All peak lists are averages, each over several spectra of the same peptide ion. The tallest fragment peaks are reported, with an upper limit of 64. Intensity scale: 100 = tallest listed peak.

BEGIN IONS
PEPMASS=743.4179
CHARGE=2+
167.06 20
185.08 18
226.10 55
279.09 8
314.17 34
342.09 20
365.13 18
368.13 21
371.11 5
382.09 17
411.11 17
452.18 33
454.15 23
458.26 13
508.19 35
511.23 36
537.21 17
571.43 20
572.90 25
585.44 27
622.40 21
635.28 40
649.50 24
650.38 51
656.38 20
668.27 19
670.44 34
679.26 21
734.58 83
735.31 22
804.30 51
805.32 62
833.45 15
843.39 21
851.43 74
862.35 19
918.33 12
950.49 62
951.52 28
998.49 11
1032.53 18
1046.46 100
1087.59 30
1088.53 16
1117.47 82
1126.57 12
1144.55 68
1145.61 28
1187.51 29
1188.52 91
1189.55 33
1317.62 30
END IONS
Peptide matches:
  AGNVGHVLNLGHGIK (99%)
Mods: none | Molecular formula: C65H108N22O18 | Monoisotopic mass: 1484.8212 Da | Bond coverage: 11 of 14 | Protein: Uroporphyrinogen decarboxylase, chloroplastic (LES22, O81220)
Matched peaks: 226.10 (b3-NH3) | 314.17 (a4) | 342.09 (b4) | 371.11 (a5) | 382.09 (b5-NH3) | 454.15 (y4) | 508.19 (a6) | 511.23 (y5) | 572.90 (y11++) | 585.44 (b12++) | 622.40 (y12++) | 635.28 (b7) | 670.44 (b14++) | 679.26 (y13++) | 734.58 (precursor-H2O++) | 735.31 (precursor-NH3++) | 833.45 (y8-H2O) | 851.43 (y8) | 862.35 (b9) | 950.49 (y9) | 951.52 (y9 iso1) | 1032.53 (b11) | 1087.59 (y10) | 1088.53 (y10 iso1) | 1126.57 (y11-H2O) | 1144.55 (y11) | 1145.61 (y11 iso1)

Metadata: Organism of origin: Zea mays. The technique used to fragment the peptides was HCD. Fragment tolerance: 0.5 m/z.